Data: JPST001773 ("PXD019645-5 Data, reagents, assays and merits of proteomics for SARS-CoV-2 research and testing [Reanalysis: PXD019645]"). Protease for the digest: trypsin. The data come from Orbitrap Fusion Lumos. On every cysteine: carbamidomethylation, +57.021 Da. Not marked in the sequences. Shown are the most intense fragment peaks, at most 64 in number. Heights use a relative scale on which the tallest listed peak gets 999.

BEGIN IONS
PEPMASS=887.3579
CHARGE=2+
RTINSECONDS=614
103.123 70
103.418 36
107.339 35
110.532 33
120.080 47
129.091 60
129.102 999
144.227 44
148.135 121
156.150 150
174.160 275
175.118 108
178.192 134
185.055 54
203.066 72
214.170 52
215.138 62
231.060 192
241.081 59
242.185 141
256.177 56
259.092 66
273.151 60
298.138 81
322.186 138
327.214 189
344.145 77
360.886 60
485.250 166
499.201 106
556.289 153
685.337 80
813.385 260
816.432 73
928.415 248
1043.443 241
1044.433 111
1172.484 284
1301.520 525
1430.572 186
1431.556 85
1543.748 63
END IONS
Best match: DDIEEEDDQEAYFR [99%]
Modifications: none; Monoisotopic mass: 1772.7013 Da; Error: -0.0 ppm; Intensity explained: 48%; Order not fixed by the main ion series: none
Peaks accounted for: 1301.520 (y10); 1172.484 (y9); 813.385 (y6); 928.415 (y7); 1043.443 (y8); 231.060 (b2); 1430.572 (y11); 485.250 (y3); 556.289 (y4); 322.186 (y2); 175.118 (y1); 685.337 (y5); 344.145 (b3); 203.066 (a2); 259.092 (int(EE)); 241.081 (int(EE-H2O)); 120.080 (imm. F)